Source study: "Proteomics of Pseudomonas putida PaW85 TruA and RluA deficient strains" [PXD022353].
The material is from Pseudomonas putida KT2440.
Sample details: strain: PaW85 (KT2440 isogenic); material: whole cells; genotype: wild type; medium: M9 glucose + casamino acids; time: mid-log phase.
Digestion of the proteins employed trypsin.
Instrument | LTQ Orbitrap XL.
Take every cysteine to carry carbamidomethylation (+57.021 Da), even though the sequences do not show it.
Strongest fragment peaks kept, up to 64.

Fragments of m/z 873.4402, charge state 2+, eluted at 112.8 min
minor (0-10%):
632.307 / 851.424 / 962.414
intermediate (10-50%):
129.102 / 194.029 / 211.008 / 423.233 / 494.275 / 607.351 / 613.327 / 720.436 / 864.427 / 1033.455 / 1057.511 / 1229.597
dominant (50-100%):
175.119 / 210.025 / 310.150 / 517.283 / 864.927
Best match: TAHIALLCYADGERR
Assignment confidence: 99%
Close rivals: -
Monoisotopic mass: 1744.8679 Da | Precursor error: -1.2 ppm | Backbone bonds with an ion: 8 of 14 | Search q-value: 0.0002 | Protein match: Large ribosomal subunit protein uL2 (rplB, Q88QN2) | Position in protein: 89-103 | Organism: Pseudomonas putida | Observed mass: 1744.866 Da | Order not shown by the fragments: T1-H3, C8-A10, G12-R14
Fragment annotation: [(175.119, "y1"), (310.150, "b3"), (423.233, "b4"), (494.275, "b5"), (517.283, "y4"), (607.351, "b6"), (632.307, "y5"), (720.436, "b7"), (864.427, "parent-18^2"), (864.927, "parent-17^2"), (1229.597, "b11")]